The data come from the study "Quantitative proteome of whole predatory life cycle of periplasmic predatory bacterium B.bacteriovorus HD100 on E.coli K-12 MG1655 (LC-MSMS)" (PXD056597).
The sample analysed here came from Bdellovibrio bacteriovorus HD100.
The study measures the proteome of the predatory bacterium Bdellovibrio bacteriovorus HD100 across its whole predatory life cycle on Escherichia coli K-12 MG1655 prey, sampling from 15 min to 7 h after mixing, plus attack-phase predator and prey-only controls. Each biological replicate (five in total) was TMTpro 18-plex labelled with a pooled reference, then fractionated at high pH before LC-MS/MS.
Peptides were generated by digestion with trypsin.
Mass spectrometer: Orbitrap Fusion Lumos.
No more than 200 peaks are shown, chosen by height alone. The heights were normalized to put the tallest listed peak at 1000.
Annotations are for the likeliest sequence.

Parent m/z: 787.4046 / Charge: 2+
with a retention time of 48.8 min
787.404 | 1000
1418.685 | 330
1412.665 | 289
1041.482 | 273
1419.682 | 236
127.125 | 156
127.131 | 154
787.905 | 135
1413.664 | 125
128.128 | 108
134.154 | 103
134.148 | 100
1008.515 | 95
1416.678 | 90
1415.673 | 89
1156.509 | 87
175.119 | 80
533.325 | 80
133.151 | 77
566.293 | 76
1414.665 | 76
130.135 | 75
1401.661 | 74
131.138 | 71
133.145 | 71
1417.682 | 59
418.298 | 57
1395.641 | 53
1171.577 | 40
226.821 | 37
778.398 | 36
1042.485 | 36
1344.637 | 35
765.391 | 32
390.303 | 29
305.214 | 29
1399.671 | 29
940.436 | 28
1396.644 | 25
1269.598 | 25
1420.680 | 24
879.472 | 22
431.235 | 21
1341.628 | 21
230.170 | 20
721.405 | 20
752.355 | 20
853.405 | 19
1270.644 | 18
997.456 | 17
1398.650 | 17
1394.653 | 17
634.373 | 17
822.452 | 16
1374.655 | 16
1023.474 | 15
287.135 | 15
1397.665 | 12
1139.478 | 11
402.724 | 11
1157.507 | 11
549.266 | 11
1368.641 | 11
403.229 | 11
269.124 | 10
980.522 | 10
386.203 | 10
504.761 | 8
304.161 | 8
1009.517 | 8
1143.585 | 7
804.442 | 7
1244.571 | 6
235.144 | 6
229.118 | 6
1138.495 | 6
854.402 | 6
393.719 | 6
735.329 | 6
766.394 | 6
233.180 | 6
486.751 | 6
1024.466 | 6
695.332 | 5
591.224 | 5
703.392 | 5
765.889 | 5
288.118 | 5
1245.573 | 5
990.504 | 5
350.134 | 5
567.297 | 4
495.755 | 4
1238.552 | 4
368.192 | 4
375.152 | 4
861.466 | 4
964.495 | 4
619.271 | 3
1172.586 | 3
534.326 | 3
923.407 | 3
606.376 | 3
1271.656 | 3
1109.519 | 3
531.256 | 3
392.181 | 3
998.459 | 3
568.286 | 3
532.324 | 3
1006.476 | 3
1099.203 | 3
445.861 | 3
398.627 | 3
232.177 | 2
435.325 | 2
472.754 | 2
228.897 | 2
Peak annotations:
mz,ion
175.119,y1
304.161,y2
566.293,y4
695.332,y5
752.355,y6
853.405,y7
940.436,y8
1041.482,y9
1156.509,y10
418.298,b1
533.325,b2
634.373,b3
721.405,b4
822.452,b5
879.472,b6
1008.515,b7
1171.577,b8
1270.644,b9
287.135,y2-NH3
386.203,y3-NH3
549.266,y4-NH3
735.329,y6-NH3
923.407,y8-NH3
1023.474,y9-H2O
1138.495,y10-H2O
1139.478,y10-NH3
703.392,b4-H2O
804.442,b5-H2O
861.466,b6-H2O
990.504,b7-H2O
390.303,a1
606.376,a3
980.522,a7
1143.585,a8
778.398,p-H2O^2
787.404,p^2
229.118,internal VE
288.118,internal TGE
350.134,internal GEY
375.152,internal STGE
392.181,internal EYV
305.214,intact tag
127.125,tag reporter
127.131,tag reporter
128.128,tag reporter
130.135,tag reporter
131.138,tag reporter
133.145,tag reporter
133.151,tag reporter
134.148,tag reporter
134.154,tag reporter
534.326,b2+i
567.297,y4+i
787.905,p^2+i
854.402,y7+i
1009.517,b7+i
1042.485,y9+i
1157.507,y10+i
1172.586,b8+i
1271.656,b9+i
Top candidate: [+304.2071]-IDTSTGEYVER (almost certain)
PTMs: a TMTpro tag on the N-terminus | Explained intensity: 63% | Protein match: Elongation factor P (efp, Q6MKB4) | Neutral mass: 1572.795 Da